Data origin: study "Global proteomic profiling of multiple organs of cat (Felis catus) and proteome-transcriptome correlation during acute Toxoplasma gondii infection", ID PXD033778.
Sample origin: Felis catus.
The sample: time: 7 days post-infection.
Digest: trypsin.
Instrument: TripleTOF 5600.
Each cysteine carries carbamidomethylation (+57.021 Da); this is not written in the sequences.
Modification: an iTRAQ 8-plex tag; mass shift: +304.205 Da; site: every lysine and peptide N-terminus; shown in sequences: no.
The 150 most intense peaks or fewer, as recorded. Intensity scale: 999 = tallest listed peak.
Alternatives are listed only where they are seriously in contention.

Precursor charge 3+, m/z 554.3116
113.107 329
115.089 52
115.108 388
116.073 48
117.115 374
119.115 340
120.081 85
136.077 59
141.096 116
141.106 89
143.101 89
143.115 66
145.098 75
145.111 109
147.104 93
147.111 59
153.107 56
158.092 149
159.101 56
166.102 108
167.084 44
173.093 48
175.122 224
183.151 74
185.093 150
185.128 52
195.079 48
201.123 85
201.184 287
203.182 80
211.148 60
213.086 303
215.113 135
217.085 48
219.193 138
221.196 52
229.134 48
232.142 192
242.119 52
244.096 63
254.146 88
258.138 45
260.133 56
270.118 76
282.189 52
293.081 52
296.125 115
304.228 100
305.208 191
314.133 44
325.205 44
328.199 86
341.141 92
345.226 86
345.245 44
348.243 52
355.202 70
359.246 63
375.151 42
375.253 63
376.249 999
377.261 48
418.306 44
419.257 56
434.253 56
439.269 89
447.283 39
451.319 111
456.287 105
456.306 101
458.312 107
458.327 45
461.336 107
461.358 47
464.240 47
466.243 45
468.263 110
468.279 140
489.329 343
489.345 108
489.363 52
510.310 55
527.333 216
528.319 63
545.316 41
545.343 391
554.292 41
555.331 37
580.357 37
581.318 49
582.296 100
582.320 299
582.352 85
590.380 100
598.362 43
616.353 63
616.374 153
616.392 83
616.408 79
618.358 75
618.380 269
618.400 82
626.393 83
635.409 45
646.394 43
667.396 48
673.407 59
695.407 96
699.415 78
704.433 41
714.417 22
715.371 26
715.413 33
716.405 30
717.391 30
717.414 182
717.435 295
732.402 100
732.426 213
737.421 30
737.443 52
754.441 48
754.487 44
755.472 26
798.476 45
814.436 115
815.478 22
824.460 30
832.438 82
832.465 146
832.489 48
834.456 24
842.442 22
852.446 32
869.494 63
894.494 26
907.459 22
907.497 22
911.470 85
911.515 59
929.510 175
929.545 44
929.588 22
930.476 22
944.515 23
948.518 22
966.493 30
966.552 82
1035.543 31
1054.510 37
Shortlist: {"ALENPDTASLLGR": "almost certain"}
Elemental formula: C64[13C]7H121N20[15N]O24 | Explained intensity: 49% | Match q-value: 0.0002 | Protein match: Protein tyrosine phosphatase non-receptor type 23 (PTPN23, A0ABI8AR12) | Taxon: Felis catus | Measured neutral mass: 1659.913 Da
Annotation: 113.107 (reporter ion), 115.108 (reporter ion), 117.115 (reporter ion), 119.115 (reporter ion), 145.098 (TA-CO internal), 158.092 (y1-NH3), 173.093 (TA internal), 175.122 (y1), 185.093 (PD-CO internal), 201.123 (SL internal), 213.086 (PD internal), 215.113 (y2-NH3), 217.085 (DT internal), 232.142 (y2), 244.096 (EN internal), 328.199 (y3-NH3), 345.226 (y3), 375.151 (DTAS internal), 376.249 (b1), 458.312 (y4), 461.336 (a2), 489.329 (b2), 527.333 (y5-H2O), 528.319 (y5-NH3), 545.343 (y5), 590.380 (a3), 598.362 (y6-H2O), 616.374 (y6), 618.380 (b3), 699.415 (y7-H2O), 704.433 (a4), 714.417 (b4-H2O), 717.435 (y7), 732.426 (b4), 814.436 (y8-H2O), 832.465 (y8), 911.515 (y9-H2O), 929.510 (y9), 944.515 (b6)